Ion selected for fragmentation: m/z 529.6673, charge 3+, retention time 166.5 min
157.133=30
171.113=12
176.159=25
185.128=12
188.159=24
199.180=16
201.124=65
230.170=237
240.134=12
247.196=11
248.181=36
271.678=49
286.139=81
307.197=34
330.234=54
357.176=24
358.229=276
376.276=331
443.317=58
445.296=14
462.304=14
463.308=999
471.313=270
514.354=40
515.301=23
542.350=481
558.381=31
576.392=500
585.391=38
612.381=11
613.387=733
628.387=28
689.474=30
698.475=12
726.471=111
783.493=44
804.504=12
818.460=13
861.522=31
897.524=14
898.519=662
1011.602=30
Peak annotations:
376.276,y_1
463.308,y_2
576.392,y_3
689.474,y_4
804.504,y_5
861.522,y_6
358.229,b_1
471.313,b_2
542.350,b_3
613.387,b_4
726.471,b_5
783.493,b_6
898.519,b_7
1011.602,b_8
445.296,y_2-H2O
558.381,y_3-H2O
330.234,a_1
443.317,a_2
514.354,a_3
585.391,a_4
698.475,a_5
157.133,int LA-CO
171.113,int LG
185.128,int LA
201.124,int LS
286.139,int LGD
357.176,int ALGD
230.170,cleaved tag
Rank 1: [TMT6plex]-QLAALGDILSK[TMT6plex], probability 0.99
PTMs: a TMT 6/10/11-plex tag on the N-terminus and a TMT 6/10/11-plex tag on K11
Calculated monoisotopic mass: 1585.9809 Da
Bonds covered: 10 of 10
Protein match: Rho guanine nucleotide exchange factor 11 (ARHGEF11, O15085)
Taxon: Homo sapiens
Precursor neutral mass: 1585.980 Da

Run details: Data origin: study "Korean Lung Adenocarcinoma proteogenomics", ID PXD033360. The sample under study is from Homo sapiens. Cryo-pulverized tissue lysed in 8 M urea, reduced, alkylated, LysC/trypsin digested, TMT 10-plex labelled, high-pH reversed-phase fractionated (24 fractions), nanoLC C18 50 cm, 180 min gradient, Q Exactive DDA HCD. Sample conditions: material: lung tissue; clinical group: never-smoker lung adenocarcinoma without EGFR or ALK alteration; extract: tryptic peptides, high-pH reversed-phase fraction, global proteome; fraction: 20. Protein digestion was performed with trypsin. How were the spectra acquired? On Q Exactive, using HCD.